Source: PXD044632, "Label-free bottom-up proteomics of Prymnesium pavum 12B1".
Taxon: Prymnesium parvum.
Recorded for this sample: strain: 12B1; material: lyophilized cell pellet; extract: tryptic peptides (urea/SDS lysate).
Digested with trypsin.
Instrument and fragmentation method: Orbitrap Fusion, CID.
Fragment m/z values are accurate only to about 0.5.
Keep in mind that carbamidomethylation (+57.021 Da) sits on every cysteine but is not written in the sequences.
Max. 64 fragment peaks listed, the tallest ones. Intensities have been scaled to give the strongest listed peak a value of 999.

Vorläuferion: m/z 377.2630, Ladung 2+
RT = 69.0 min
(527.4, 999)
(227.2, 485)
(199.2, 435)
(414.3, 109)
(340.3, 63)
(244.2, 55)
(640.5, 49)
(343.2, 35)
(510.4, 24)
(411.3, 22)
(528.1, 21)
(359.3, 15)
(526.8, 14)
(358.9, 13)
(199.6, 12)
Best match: LLLAVPK
Confidence in the match: 99%
Elemental formula: C37H68N8O8; Calculated monoisotopic mass: 752.5160 Da; Explained intensity: 96%; Cleavages seen: 5 of 6; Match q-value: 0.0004; From protein: ATP phosphoribosyltransferase (AB1Y20_020429, A0AB34JV81); Protein's organism: Prymnesium parvum; Observed mass: 752.511 Da; Residues the ladder does not order: P6-K7
Fragment annotation: 199.2 a2; 227.2 b2; 244.2 y2; 340.3 b3; 343.2 y3; 411.3 b4; 414.3 y4; 527.4 y5; 640.5 y6